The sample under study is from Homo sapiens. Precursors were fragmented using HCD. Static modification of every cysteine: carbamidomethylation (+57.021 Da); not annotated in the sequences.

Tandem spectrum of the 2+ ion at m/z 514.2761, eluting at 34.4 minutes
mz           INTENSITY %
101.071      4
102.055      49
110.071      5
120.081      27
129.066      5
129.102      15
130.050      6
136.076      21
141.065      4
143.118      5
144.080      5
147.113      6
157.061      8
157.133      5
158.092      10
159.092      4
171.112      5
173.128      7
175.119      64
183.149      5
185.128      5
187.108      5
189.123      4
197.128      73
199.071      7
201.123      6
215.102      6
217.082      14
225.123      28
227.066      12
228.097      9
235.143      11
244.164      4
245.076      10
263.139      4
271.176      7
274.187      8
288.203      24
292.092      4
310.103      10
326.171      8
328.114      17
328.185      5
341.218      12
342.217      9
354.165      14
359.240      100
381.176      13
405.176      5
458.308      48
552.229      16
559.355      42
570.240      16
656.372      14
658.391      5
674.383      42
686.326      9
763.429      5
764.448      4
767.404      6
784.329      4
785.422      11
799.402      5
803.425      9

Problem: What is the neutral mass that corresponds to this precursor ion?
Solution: The calculation (m/z − 1.00728) × 2 returns 1026.538 Da.

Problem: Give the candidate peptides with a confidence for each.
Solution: (pyro)-QLEDTVALR, 0.99

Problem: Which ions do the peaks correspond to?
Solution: 175.12 -> y1+ +R, 288.20 -> y2+ +L, 359.24 -> y3+ +A, 458.31 -> y4+ +V, 559.36 -> y5+ +T, 674.38 -> y6+ +D, 803.43 -> y7+ +E, 225.12 -> b2+ +(pyro)-QL, 354.17 -> b3+ +E, 570.24 -> b5+ +DT, 158.09 -> y1-NH3+, 271.18 -> y2-NH3+, 342.22 -> y3-NH3+, 656.37 -> y6-H2O+, 785.42 -> y7-H2O+, 552.23 -> b5-H2O+, 197.13 -> a2+, 326.17 -> a3+, 143.12 -> int VA-CO, 157.13 -> int AL-CO, 171.11 -> int VA, 173.13 -> int TV-CO, 185.13 -> int AL, 199.07 -> int DT-H2O, 201.12 -> int TV, 217.08 -> int DT, 227.07 -> int ED-H2O, 245.08 -> int ED, 101.07 -> imm. Q, 102.06 -> imm. E

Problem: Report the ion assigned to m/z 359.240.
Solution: m/z: 359.240 | Ion: y3+ | Description: the last 3 residues (ALR), charge 1+

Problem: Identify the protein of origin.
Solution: Serine/threonine-protein kinase MRCK beta (CDC42BPB, Q9Y5S2), residues 510 to 518.

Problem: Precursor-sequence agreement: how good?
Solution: Calculated m/z 514.2746 implies an error of +3.0 ppm.

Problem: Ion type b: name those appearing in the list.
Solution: b2, b3 and b5.